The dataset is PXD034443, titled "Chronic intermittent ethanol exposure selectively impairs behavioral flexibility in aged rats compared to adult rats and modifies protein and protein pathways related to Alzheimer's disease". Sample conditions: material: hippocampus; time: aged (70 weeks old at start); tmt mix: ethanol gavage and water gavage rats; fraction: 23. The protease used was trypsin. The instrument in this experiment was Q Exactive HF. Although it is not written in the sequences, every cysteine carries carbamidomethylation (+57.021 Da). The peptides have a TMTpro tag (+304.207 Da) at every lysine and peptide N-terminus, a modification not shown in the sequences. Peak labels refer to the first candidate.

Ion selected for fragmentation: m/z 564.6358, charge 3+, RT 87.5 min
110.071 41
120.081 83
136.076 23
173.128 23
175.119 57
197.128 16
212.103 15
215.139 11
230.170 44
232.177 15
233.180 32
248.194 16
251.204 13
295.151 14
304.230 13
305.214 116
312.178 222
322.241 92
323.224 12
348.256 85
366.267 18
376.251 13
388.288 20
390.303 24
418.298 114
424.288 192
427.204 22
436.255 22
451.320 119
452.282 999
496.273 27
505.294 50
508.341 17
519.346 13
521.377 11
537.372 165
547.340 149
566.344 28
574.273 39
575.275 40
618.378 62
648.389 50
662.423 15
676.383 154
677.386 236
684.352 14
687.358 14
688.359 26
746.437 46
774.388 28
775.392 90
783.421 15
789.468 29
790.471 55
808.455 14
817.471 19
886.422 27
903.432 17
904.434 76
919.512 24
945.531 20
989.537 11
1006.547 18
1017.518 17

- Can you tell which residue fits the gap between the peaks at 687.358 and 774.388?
  The gap amounts to 87.030; the matching residue is serine (S) at residue mass 87.032.

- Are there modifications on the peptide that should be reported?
  No, nothing to report.

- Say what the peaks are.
  Imm-H (110.071); Imm-F (120.081); y1 (175.119); y2-NH3 (295.151); cleaved tag (305.214); y2 (312.178); a1 (390.303); b1 (418.298); y3 (427.204); a2 (519.346); b2 (547.340); y4 (574.273); a3 (648.389); b3 (676.383); y5 (687.358); y6 (774.388); b4 (789.468); y7 (903.432)

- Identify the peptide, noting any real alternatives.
  LEEIESLFDHR (0.99)

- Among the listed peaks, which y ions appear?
  y1, y2, y3, y4, y5, y6 and y7.

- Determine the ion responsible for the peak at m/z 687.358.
  The peak at m/z 687.358 is y5: the last 5 residues (LFDHR), charge 1+.

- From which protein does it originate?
  Proton myo-inositol cotransporter (Slc2a13, Q921A2), residues 591 to 601.

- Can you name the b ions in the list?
  b1, b2, b3 and b4.